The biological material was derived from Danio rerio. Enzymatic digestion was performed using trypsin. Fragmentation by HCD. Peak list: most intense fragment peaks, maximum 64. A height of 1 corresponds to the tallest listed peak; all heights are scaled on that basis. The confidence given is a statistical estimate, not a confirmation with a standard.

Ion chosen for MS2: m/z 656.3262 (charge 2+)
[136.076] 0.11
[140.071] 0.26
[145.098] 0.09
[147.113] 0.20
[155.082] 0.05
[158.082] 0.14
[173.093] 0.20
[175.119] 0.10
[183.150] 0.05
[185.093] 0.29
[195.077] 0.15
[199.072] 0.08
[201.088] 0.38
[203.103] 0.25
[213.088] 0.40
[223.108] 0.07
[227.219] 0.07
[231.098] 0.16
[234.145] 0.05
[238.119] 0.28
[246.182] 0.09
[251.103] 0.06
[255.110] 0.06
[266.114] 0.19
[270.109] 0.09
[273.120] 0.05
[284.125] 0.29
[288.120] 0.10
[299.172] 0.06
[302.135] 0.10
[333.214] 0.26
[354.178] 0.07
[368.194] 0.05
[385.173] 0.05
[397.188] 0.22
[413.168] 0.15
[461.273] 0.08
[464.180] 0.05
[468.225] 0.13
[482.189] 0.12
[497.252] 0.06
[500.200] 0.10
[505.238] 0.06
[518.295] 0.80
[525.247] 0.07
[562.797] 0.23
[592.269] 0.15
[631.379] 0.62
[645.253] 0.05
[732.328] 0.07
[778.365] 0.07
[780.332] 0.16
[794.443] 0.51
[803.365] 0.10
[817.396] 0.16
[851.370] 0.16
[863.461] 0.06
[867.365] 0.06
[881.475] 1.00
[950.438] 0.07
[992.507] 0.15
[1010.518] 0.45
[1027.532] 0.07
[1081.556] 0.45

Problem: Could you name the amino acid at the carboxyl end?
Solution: Residue: lysine (K).

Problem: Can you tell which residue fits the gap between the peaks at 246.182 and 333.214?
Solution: The distance between the peaks is 87.032, which fits the residue mass of serine (S), 87.032.

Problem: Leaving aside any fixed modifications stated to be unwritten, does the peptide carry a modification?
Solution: The answer is no.

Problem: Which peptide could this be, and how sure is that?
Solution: ETAESYLGQSVK
Estimated probability: 0.99

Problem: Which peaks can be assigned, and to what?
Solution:
147.113,y1
246.182,y2
333.214,y3
461.273,y4
518.295,y5
631.379,y6
794.443,y7
881.475,y8
1010.518,y9
1081.556,y10
231.098,b2
302.135,b3
863.461,y8-H2O
992.507,y9-H2O
497.252,y9-NH3++
213.088,b2-H2O
284.125,b3-H2O
413.168,b4-H2O
500.200,b5-H2O
203.103,a2
145.098,int. TA-CO
155.082,int. TA-H2O
173.093,int. TA
201.088,int. AE
223.108,int. SY-CO
251.103,int. SY
255.110,int. GQS-H2O
270.109,int. AES-H2O
273.120,int. GQS
288.120,int. AES
299.172,int. LGQ
136.076,immonium Y

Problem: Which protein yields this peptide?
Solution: Stress-70 protein, mitochondrial (hspa9, Q5XJ12), residues 179 to 190.

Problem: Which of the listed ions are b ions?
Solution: b2 and b3.

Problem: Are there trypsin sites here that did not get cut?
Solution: None present.